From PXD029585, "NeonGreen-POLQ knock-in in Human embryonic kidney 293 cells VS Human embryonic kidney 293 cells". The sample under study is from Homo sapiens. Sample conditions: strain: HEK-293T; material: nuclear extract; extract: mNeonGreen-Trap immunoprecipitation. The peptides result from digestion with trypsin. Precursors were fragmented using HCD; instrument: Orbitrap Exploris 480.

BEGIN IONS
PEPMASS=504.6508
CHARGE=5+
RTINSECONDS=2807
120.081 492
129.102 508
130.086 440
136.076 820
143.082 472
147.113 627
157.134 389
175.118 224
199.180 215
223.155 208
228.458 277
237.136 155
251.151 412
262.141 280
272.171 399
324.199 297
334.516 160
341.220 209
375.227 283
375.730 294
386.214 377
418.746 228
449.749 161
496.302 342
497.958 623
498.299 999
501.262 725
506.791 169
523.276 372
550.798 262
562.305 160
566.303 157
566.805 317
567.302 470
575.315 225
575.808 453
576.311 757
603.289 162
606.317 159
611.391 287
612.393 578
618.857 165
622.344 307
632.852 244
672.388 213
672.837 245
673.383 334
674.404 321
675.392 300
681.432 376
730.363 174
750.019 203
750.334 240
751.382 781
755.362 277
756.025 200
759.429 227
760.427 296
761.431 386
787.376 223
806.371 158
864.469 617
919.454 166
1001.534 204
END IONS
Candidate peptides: {"AALIREYEDNDEVHIEVHNPR": 0.99}
PTMs: none
Chemical formula: C108H167N33O37
Precursor mass error: -1.0 ppm
Backbone bonds with an ion: 13 of 20
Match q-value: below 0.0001
Protein's organism: Homo sapiens
Precursor neutral mass: 2518.218 Da
Order taken from the database: I4-E8, D9-N10, D11-E12
Peak annotations:
136.076  imm Y
751.382  y6
501.262  y8++
864.469  y7
143.082  b2
272.171  y2
386.214  y3
523.276  y4
622.344  y5
262.141  y4++
755.362  y18+++
550.798  y9++
672.837  y11++
175.118  y1
787.376  y13++
1001.534  y8
750.019  b19+++
334.516  y8+++
606.317  y10-H2O++